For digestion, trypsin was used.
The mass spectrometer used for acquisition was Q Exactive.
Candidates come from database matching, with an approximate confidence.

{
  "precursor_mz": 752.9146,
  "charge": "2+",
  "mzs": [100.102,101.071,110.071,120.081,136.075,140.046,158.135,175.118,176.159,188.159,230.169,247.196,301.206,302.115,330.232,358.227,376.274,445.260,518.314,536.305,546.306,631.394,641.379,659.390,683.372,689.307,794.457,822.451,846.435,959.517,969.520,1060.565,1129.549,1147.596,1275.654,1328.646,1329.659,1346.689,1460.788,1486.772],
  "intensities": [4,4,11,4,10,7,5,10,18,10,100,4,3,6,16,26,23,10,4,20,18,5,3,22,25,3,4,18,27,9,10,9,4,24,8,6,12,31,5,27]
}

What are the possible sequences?
[TMT6plex]-QSTLYFC[Carbamidomethyl]K[TMT6plex] (firm, 99%)

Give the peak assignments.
{"immonium Q": 101.071, "immonium F": 120.081, "immonium Y": 136.075, "whole tag": 230.169, "a1": 330.232, "b1": 358.227, "y1": 376.274, "b2": 445.260, "a3": 518.314, "y2": 536.305, "b3": 546.306, "a4": 631.394, "b4-H2O": 641.379, "b4": 659.390, "y3": 683.372, "a5": 794.457, "b5": 822.451, "y4": 846.435, "y5": 959.517, "b6": 969.520, "y6": 1060.565, "b7": 1129.549, "y7": 1147.596}

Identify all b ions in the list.
b1, b2, b3, b4, b5, b6 and b7.